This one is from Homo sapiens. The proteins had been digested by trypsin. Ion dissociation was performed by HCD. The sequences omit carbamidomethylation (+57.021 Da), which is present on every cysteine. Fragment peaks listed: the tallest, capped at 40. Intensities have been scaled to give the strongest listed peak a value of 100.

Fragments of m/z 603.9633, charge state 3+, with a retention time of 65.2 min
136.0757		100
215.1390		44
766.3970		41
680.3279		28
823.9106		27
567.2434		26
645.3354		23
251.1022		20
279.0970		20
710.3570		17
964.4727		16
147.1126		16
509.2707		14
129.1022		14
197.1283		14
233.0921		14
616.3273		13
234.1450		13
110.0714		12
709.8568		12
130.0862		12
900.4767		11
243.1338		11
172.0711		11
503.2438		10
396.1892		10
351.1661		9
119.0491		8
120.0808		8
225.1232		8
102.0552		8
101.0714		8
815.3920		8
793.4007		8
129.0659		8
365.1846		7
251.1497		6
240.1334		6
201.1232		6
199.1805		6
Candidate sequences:
1. YDLEARQAMQEQLSK (confidence 85%)
Modified residues: none; Monoisotopic mass: 1808.8727 Da; Intensity explained: 62%; Bond coverage: 6 of 14; From protein: U3 small nucleolar RNA-associated protein 14 homolog A (UTP14A, Q9BVJ6); Species: Homo sapiens; Observed mass: 1808.868 Da; Residues the ladder does not order: A5-L13
Matched peaks:
m/z 101.0714: imm(Q)
m/z 102.0552: imm(E)
m/z 129.1022: y1-H2O
m/z 130.0862: y1-NH3
m/z 136.0757: imm(Y)
m/z 147.1126: y1
m/z 201.1232: int. LS
m/z 215.1390: int. LE-CO
m/z 225.1232: int. LE-H2O
m/z 234.1450: y2
m/z 243.1338: int. LE
m/z 251.1022: a2
m/z 279.0970: b2
m/z 645.3354: y11++
m/z 709.8568: y12++
m/z 710.3570: y12++ iso1
m/z 766.3970: y13++
m/z 815.3920: y14-NH3++
m/z 823.9106: y14++